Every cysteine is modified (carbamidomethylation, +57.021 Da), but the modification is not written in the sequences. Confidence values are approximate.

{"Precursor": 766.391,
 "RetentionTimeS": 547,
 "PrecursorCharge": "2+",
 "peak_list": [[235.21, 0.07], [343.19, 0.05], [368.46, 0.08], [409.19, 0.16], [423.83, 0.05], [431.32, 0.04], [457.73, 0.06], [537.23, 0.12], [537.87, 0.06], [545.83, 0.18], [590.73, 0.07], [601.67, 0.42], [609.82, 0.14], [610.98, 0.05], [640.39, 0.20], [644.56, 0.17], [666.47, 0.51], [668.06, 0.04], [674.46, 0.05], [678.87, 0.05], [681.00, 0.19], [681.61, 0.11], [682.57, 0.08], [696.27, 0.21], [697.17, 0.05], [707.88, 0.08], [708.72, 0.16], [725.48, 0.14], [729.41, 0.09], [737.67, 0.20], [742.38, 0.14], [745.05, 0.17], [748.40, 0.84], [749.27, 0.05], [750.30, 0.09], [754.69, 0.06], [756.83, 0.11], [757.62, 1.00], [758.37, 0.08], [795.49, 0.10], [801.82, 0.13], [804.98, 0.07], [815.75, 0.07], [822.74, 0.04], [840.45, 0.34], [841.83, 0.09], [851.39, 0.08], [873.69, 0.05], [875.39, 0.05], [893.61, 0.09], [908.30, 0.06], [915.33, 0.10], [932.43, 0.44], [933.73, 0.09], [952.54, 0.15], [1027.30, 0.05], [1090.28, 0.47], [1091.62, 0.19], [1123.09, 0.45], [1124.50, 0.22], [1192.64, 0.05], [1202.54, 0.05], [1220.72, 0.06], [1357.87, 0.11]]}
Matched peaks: 409.19 [y3 +PHR], 537.23 [y4 +Q], 681.00 [y6 +GS], 875.39 [y8 +GH], 932.43 [y9 +G], 1090.28 [y11 +GT], 545.83 [y11²⁺], 609.82 [y12²⁺ +Q], 666.47 [y13²⁺ +I], 851.39 [b9], 908.30 [b10 +G], 1220.72 [b13 +SQP], 915.33 [y9-NH3], 457.73 [y9-H2O²⁺], 707.88 [y14-H2O²⁺], 696.27 [b8-H2O], 1202.54 [b13-H2O], 757.62 [prec-H2O²⁺]
Possible peptides:
#1 VTIQGTGGHGSQPHR [99%]
Modifications: none
Elemental formula: C63H102N24O21
Calculated monoisotopic mass: 1530.7651 Da
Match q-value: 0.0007

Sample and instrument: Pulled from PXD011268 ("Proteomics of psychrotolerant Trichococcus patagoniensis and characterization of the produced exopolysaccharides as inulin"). Material from Trichococcus patagoniensis was analysed. Recorded for this sample: strain: DSM 18806T; material: cells; treatment: growth at 30 °C; extract: French press lysate, in-gel tryptic digest; fraction: gel slice b. Protein digestion was performed with trypsin. MS instrument: LTQ Orbitrap | fragmentation: CID. Low-resolution MS/MS; allow 0.5 m/z on fragment masses.